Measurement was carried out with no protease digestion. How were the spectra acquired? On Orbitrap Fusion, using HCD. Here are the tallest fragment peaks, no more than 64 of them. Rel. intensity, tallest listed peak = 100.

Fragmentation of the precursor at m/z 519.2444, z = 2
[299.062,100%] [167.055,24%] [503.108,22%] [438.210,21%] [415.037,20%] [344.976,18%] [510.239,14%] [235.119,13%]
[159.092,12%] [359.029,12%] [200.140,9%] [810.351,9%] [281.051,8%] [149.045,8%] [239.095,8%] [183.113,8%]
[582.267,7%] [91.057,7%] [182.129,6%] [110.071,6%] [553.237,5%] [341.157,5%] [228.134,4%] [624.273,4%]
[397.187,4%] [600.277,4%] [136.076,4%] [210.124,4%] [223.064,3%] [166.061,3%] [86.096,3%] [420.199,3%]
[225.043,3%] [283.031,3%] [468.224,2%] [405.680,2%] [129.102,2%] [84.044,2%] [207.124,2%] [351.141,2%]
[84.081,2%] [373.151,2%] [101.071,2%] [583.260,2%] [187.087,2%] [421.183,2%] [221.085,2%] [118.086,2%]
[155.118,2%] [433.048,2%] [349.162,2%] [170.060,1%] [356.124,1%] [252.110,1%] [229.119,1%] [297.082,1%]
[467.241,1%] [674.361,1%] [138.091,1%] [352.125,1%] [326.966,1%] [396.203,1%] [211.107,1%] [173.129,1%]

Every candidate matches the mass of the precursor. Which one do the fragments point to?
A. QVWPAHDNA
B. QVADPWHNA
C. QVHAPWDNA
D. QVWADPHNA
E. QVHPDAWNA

D

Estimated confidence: 99%
Explained peaks: 84.04 [imm Q-NH3]; 101.07 [a(1)]; 110.07 [imm H]; 159.09 [imm W]; 200.14 [a(2)]; 210.12 [b(2)-H2O]; 211.11 [b(2)-NH3]; 228.13 [b(2)]; 341.16 [y(3)]; 349.16 [int(PHN)]; 373.15 [int(WAD)]; 396.20 [b(3)-H2O]; 397.19 [b(3)-NH3]; 405.68 [y(7)^2+]; 420.20 [y(4)-H2O]; 421.18 [y(4)-NH3]; 438.21 [y(4)]; 467.24 [b(4)-H2O]; 468.22 [b(4)-NH3]; 510.24 [prec-H2O^2+]; 553.24 [y(5)]; 582.27 [b(5)-H2O]; 600.28 [b(5)]; 624.27 [y(6)]; 810.35 [y(7)]